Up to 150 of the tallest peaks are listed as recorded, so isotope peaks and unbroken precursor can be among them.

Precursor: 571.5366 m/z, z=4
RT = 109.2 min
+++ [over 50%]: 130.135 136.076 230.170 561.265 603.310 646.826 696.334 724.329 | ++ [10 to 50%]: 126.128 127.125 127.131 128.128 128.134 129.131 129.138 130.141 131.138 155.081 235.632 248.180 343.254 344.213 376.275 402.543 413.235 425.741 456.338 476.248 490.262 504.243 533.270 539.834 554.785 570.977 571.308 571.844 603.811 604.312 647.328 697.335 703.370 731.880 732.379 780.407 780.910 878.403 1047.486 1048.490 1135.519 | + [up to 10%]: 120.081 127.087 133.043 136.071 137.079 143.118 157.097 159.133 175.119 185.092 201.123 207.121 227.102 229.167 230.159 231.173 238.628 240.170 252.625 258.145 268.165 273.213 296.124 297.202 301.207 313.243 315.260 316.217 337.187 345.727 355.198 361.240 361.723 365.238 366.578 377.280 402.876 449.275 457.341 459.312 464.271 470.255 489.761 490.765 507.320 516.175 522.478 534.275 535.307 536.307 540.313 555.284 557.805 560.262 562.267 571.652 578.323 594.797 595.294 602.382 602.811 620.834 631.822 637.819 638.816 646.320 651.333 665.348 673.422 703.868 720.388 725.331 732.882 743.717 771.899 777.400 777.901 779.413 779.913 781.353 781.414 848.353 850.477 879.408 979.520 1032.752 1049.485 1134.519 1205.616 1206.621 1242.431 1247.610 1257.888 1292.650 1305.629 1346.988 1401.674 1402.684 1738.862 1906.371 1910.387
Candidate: (+229.16)-NC(+57.02)GYPGISPEEC(+57.02)ASRK(+229.16)
Confidence in the match: near certain
PTMs: a TMT 6/10/11-plex tag on the N-terminus, carbamidomethylation on C2, carbamidomethylation on C12 and a TMT 6/10/11-plex tag on K16
Monoisotopic mass: 2282.1189 Da
Share of listed intensity explained: 75%
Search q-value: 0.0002
Measured neutral mass: 2282.117 Da
Residues whose order the peaks leave open: A13-R15
Interpreted peaks: b3 = 561.27 | intact tag = 230.17 | imm Y = 136.08 | y9^2 = 646.83 | y8^2 = 603.31 | reporter ion = 130.14 | b4 = 724.33 | a4 = 696.33 | reporter ion = 130.14 | y11^2 = 731.88 | y8^2 iso1 = 603.81 | y9^2 iso1 = 647.33 | y12^2 = 780.41 | PG internal = 155.08 | y1 = 376.28 | b2 = 504.24 | reporter ion = 127.13 | reporter ion = 129.13 | reporter ion = 129.14 | reporter ion = 128.13 | b6 = 878.40 | y6^2 = 490.26 | reporter ion = 131.14 | reporter ion = 128.13 | y12^2 iso1 = 780.91 | reporter ion = 127.13 | b1 = 344.21 | y11^2 iso1 = 732.38 | reporter ion = 126.13 | y5^2 = 425.74 | a3 = 533.27 | y7^2 = 554.79 | y10^2 = 703.37 | a2 = 476.25 | a4 iso1 = 697.34 | y8^3 = 402.54 | y8^2 iso2 = 604.31 | b3 iso1 = 562.27 | b4 iso1 = 725.33 | PG-CO internal = 127.09 | IS internal = 201.12 | y8 = 1205.62 | b6 iso1 = 879.41 | y8-NH3^2 = 594.80 | PGI internal = 268.17 | PE internal = 227.10 | y8^3 iso1 = 402.88 | y8 iso1 = 1206.62 | y9 = 1292.65 | y5 = 850.48 | y4-NH3 = 673.42 | SP-CO internal = 157.10 | y7^2 iso1 = 555.28 | y11^2 iso2 = 732.88 | intact tag iso1 = 231.17 | y10^2 iso1 = 703.87 | SP internal = 185.09 | y3-NH3 = 602.38 | y12^2 iso2 = 781.41 | GIS internal = 258.15 | a1 = 316.22 | PGIS internal = 355.20 | y12-NH3^2 = 771.90 | y1 iso1 = 377.28 | y6 = 979.52 | PEEC(+57.02) internal = 516.18 | a3 iso1 = 534.28 | y6^2 iso1 = 490.77 | imm C(cam) = 133.04 | y4^2 = 345.73 | y8-NH3^2 iso1 = 595.29 | y9-H2O^2 = 637.82 | imm Y iso1 = 137.08

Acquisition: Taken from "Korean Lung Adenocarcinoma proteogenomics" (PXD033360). Organism of origin: Homo sapiens. Experimental condition: material: lung tissue; clinical group: never-smoker lung adenocarcinoma without EGFR or ALK alteration; extract: tryptic peptides, high-pH reversed-phase fraction, global proteome; fraction: 10. Enzyme: trypsin. Acquired on Q Exactive with HCD.